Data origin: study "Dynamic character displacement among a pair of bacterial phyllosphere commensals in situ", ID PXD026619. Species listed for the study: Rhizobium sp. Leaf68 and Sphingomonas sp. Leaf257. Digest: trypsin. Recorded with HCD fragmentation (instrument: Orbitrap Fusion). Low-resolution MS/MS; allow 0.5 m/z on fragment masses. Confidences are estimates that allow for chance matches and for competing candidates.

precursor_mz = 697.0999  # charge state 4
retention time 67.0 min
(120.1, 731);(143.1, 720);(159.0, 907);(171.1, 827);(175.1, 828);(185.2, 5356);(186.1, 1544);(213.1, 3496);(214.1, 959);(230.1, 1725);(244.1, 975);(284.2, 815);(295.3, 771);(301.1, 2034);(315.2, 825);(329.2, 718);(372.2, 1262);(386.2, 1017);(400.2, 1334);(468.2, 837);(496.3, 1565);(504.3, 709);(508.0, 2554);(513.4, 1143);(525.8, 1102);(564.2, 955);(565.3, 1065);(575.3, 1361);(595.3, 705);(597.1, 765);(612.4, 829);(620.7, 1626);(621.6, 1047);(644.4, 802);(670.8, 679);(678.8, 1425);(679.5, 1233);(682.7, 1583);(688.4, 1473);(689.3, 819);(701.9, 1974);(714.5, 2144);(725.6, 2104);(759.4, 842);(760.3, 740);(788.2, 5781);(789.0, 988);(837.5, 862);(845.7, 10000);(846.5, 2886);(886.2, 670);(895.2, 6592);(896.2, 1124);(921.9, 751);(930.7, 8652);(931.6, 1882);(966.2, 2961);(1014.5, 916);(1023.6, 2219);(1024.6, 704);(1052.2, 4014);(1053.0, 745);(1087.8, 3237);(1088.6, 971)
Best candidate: VLADNVAGN[Deamidated]AAVDFANIDKAPEERER
ID confidence: 0.65
Could also be: VLADNVAGNAAVDFAN[Deamidated]IDKAPEERER (confidence 0.25)
Protein: Elongation factor Tu (tuf, A0A147J9N6)
Residues: 35-60
Precursor neutral mass: 2784.370 Da
Peaks accounted for, taking the likeliest candidate: Imm-F at 120.1, y1 at 175.1, a2 at 185.2, b2 at 213.1, b3 at 284.2, y4 2+ at 295.3, b5-NH3 at 496.3, y8 2+ at 508.0, b5 at 513.4, y13 3+ at 525.8, y14 3+ at 564.2, y9 2+ at 565.3, b6-NH3 at 595.3, b6 at 612.4, b14-H2O 2+ at 670.8, y19 3+ at 701.9, y12 2+ at 714.5, y20 3+ at 725.6, y13 2+ at 788.2, y14 2+ at 845.7, y15 2+ at 895.2, y16 2+ at 930.7, y17 2+ at 966.2, y8 at 1014.5, y18 2+ at 1023.6, y19 2+ at 1052.2, y20 2+ at 1087.8